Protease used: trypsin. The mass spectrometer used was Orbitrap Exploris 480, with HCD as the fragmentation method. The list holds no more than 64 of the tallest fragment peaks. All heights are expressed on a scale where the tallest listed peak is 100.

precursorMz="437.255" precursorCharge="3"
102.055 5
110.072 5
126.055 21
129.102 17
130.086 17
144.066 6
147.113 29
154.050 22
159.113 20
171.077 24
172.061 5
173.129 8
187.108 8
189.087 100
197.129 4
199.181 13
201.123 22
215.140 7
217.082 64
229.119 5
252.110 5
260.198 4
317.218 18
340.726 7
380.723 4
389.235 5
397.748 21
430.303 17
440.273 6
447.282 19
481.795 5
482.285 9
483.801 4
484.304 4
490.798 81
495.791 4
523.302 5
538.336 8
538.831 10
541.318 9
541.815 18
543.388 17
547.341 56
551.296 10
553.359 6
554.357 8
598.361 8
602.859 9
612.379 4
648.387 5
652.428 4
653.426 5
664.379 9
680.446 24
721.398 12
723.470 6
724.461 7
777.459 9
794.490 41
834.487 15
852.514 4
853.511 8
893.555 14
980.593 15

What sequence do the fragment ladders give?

Precursor m/z 437.255 at 3+ works out to 1308.743 Da neutral mass.

y ladder from the C-terminus, baseline water + proton = 19.018:
y1 147.113: +128.095 = K
y2 260.198: +113.085 = L/I
y3 317.218: +57.020 = G
y4 430.303: +113.085 = L/I
y5 543.388: +113.085 = L/I
y6 680.446: +137.058 = H
y7 794.490: +114.044 = N
y8 893.555: +99.065 = V
y9 980.593: +87.038 = S
From: last y ion; to: whole peptide (MH+); difference: 329.16 = an unresolved gap

Putting the steps together: (329.16 Da)SVNHLLGLK. This is not a full sequence. L is written for L/I.

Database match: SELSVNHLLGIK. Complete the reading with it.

329.16 = SEL (calculated 329.159)
The peptide's calculated mass is 1308.740 Da.

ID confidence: 99%
Ions assigned: 102.055 is imm(E); 110.072 is imm(H); 129.102 is y1-18; 130.086 is y1-17; 147.113 is y1; 159.113 is y3(2+); 173.129 is LS-28 internal; 187.108 is SV internal; 189.087 is a2; 201.123 is LS internal; 217.082 is b2; 252.110 is NH internal; 260.198 is y2; 317.218 is y3; 340.726 is y6(2+); 389.235 is y7-17(2+); 397.748 is y7(2+); 430.303 is y4; 447.282 is y8(2+); 481.795 is y9-18(2+); 482.285 is y9-17(2+); 490.798 is y9(2+); 538.336 is y10-18(2+); 538.831 is y10-17(2+); 543.388 is y5; 547.341 is y10(2+); 602.859 is y11-18(2+); 680.446 is y6; 777.459 is y7-17; 794.490 is y7; 893.555 is y8; 980.593 is y9